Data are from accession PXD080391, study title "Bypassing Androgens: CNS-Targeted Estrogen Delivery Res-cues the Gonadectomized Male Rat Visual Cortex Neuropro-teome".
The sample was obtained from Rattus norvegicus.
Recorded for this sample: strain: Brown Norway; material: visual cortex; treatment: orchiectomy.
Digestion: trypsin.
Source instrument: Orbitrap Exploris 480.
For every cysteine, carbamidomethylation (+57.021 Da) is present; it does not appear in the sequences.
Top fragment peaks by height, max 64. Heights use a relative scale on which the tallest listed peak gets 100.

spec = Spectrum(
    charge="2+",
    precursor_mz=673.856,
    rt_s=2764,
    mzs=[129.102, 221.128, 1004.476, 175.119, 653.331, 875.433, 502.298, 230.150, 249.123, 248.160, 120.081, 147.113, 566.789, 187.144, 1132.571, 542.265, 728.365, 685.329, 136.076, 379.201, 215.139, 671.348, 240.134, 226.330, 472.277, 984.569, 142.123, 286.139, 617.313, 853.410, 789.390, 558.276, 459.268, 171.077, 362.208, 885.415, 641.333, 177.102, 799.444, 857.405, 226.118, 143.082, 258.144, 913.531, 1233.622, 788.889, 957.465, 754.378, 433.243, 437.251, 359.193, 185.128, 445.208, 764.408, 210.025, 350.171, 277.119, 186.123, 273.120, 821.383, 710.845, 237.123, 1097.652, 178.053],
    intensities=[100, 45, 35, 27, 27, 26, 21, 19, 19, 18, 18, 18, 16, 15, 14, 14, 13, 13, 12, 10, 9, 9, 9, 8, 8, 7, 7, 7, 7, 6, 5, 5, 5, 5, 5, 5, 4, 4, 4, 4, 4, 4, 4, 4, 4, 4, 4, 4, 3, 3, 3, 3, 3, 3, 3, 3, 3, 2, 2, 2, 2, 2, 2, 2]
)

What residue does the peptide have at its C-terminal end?
Lysine, i.e. K.

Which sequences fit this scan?
LTKEFSVYMTK [99%]

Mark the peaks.
147.113  y1
248.160  y2
379.201  y3
542.265  y4
641.333  y5
728.365  y6
875.433  y7
1004.476  y8
1132.571  y9
566.789  y9(2+)
1233.622  y10
617.313  y10(2+)
215.139  b2
472.277  b4
129.102  y1-H2O
230.150  y2-H2O
558.276  y9-NH3(2+)
187.144  a2
350.171  internal SVY
359.193  internal TKE
120.081  immonium F
136.076  immonium Y

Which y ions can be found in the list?
y1, y2, y3, y4, y5, y6, y7, y8, y9 and y10.

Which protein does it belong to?
Aspartate aminotransferase, mitochondrial (Got2, P00507), residues 394 to 404 (not unique: other genes encoding it, 1).